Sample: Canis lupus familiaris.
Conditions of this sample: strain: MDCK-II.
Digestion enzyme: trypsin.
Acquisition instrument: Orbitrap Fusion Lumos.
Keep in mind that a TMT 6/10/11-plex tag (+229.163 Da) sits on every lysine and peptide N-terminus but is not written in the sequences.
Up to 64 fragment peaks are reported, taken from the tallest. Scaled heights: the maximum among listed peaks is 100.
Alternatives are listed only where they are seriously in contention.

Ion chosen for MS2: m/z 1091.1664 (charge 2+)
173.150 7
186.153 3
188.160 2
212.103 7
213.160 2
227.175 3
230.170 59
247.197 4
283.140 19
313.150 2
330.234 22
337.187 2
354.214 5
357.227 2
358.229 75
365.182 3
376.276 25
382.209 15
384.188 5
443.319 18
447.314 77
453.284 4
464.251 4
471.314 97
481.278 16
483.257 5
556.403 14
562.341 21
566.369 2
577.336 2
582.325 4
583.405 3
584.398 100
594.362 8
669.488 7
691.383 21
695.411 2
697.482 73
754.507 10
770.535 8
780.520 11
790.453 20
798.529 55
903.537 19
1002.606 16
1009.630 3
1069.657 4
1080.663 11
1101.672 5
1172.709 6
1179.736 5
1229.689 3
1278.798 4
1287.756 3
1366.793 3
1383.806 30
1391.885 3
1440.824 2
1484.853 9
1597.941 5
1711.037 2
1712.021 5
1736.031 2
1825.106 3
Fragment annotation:
376.28 → y_1+
447.31 → y_2+
562.34 → y_3+
691.38 → y_4+
790.45 → y_5+
903.54 → y_6+
1002.61 → y_7+
1101.67 → y_8+
1172.71 → y_9+
1383.81 → y_11+
1484.85 → y_12+
1597.94 → y_13+
1711.04 → y_14+
358.23 → b_1+
471.31 → b_2+
584.40 → b_3+
697.48 → b_4+
798.53 → b_5+
1009.63 → b_7+
1080.66 → b_8+
1179.74 → b_9+
1278.80 → b_10+
1391.89 → b_11+
780.52 → b_5-H2O+
330.23 → a_1+
443.32 → a_2+
556.40 → a_3+
669.49 → a_4+
770.54 → a_5+
212.10 → internal PN
213.16 → internal VI
227.18 → internal LL
283.14 → internal PNA
313.15 → internal TPN
382.21 → internal PNAV
384.19 → internal TPNA
481.28 → internal PNAVV
594.36 → internal PNAVVI
230.17 → cleaved tag
Proposed sequence: QLLLTPNAVVIVEDAK
Confidence in the match: 99%
Other possibilities: none in contention
PTMs: only the fixed ones | Theoretical neutral mass: 2180.3186 Da | Precursor mass error: -0.2 ppm | Backbone bonds with an ion: 14 of 15 | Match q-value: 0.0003 | Neutral mass: 2180.318 Da